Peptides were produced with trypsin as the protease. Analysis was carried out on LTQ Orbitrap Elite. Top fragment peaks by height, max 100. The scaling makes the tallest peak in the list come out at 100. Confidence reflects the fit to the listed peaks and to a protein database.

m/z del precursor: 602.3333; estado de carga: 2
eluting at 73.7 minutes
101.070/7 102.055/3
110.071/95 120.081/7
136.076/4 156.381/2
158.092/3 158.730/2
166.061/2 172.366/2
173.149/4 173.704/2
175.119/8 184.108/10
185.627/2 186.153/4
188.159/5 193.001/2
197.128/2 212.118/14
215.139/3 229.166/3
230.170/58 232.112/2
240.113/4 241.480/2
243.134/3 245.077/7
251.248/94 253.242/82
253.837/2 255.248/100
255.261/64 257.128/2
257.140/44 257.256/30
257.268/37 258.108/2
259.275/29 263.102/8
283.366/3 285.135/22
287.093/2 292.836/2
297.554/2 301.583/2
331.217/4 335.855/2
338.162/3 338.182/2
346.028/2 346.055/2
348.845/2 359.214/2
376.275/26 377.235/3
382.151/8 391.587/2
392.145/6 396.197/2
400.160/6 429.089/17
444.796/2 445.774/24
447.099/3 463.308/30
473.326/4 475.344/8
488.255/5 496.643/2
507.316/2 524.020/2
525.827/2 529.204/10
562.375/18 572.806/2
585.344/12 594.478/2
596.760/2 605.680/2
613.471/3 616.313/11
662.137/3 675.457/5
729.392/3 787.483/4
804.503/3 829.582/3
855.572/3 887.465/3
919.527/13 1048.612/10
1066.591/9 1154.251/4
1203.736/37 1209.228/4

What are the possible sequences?
HFDELVSK[+229.1629]
Confidence: 99%

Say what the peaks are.
- imm(H), 110.071
- cleaved tag, 230.170
- a2, 257.140
- y2, 463.308
- y1, 376.275
- b2, 285.135
- y3, 562.375
- y6, 919.527
- b4, 529.204
- y7, 1066.591
- b3-H2O, 382.151
- imm(F), 120.081
- b3, 400.160
- FDE internal, 392.145
- y4, 675.457
- y5-NH3, 787.483
- y5, 804.503
- imm(E), 102.055

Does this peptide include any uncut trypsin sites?
No.

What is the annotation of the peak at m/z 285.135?
It is b2 at m/z 285.135: the first 2 residues (HF), charge 1+.

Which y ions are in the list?
y1, y2, y3, y4, y5, y6 and y7.

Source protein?
UDP-glucuronosyltransferase (A0A3Q2DCU6), residues 228 to 235 (other genes whose proteins hold it: 2).